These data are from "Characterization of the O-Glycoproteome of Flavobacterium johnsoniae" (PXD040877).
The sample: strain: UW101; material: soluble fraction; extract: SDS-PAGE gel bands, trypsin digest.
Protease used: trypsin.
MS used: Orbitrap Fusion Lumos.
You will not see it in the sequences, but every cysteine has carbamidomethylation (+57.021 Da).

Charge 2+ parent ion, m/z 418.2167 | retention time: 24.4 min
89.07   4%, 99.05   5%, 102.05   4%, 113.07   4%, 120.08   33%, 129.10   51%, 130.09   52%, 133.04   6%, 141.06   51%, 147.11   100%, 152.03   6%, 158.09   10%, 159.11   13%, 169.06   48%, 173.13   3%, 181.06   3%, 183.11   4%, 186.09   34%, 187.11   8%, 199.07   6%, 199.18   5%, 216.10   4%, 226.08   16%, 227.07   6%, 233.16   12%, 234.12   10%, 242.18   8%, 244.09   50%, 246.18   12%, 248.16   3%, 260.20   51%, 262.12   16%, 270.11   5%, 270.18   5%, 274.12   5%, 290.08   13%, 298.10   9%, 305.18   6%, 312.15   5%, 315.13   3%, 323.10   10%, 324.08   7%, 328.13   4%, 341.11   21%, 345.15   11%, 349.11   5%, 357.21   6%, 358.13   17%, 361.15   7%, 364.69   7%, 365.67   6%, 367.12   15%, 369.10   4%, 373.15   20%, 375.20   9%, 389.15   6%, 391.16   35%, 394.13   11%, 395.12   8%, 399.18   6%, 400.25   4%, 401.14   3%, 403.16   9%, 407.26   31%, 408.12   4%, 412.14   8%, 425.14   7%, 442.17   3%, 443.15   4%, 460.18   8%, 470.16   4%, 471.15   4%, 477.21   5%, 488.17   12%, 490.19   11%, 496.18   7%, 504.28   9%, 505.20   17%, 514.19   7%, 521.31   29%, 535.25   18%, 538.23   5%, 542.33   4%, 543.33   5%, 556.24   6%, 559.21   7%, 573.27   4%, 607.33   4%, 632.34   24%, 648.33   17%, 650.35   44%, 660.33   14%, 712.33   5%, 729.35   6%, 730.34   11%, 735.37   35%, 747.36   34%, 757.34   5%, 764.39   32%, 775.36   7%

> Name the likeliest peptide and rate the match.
{"ANENFLK": "99%"}

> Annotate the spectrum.
imm E 102.05 | imm F 120.08 | y1-H2O+ 129.10 | y1-NH3+ 130.09 | y1+ 147.11 | a2+ 158.09 | b2-NH3+ 169.06 | b2+ 186.09 | internal NE-CO 216.10 | internal NE-H2O 226.08 | internal NF-CO 234.12 | y2-H2O+ 242.18 | internal NE 244.09 | y2+ 260.20 | internal NF 262.12 | b3-NH3+ 298.10 | b3+ 315.13 | internal NEN 358.13 | internal ENF-H2O 373.15 | internal NFL 375.20 | internal ENF 391.16 | y3+ 407.26 | b4-NH3+ 412.14 | y4-NH3+ 504.28 | internal NENF 505.20 | y4+ 521.31 | b5-NH3+ 559.21 | y5-H2O+ 632.34 | y5+ 650.35 | y6-NH3+ 747.36 | y6+ 764.39

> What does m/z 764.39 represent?
The ion at m/z 764.39 is y6+, corresponding to the last 6 residues (NENFLK), charge 1+.

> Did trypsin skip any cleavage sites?
No.

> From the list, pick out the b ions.
b2 and b3.